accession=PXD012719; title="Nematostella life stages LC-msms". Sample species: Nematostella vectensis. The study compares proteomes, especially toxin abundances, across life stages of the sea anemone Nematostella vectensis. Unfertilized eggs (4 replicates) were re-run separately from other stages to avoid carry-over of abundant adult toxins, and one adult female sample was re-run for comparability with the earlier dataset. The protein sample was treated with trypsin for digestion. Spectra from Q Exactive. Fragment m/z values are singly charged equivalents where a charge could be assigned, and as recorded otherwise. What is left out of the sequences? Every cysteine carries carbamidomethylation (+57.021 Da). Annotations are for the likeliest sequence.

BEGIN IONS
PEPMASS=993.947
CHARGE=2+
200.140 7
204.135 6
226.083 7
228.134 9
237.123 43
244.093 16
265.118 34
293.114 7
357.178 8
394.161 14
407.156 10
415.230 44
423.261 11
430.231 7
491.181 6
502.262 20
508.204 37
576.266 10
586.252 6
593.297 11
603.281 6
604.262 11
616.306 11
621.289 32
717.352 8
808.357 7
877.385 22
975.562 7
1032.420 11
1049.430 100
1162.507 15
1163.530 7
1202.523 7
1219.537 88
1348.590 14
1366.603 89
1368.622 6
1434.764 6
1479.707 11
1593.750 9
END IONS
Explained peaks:
200.140 internal-NI-CO
204.135 y(2)
226.083 internal-EN-H2O
228.134 internal-NI
237.123 a(2)
244.093 internal-EN
265.118 b(2)
293.114 internal-YE
357.178 internal-ENI
394.161 b(3)
407.156 internal-YEN
415.230 y(4)
491.181 b(4)-NH3
502.262 y(5)
508.204 b(4)
593.297 a(5)
603.281 b(5)-H2O
604.262 b(5)-NH3
616.306 y(6)
621.289 b(5)
717.352 y(7)
808.357 b(7)-NH3
877.385 y(8)
1049.430 y(10)
1162.507 y(11)
1219.537 y(12)
1348.590 y(13)-H2O
1366.603 y(13)
Possible peptides: {"TYENIFGIGDCTNSPNGK": 0.99}
Modifications: only the fixed ones
Matched intensity: 87%
Cleavages seen: 13 of 17
Order taken from the database: T1-Y2, G9-D10, P15-N16, G17-K18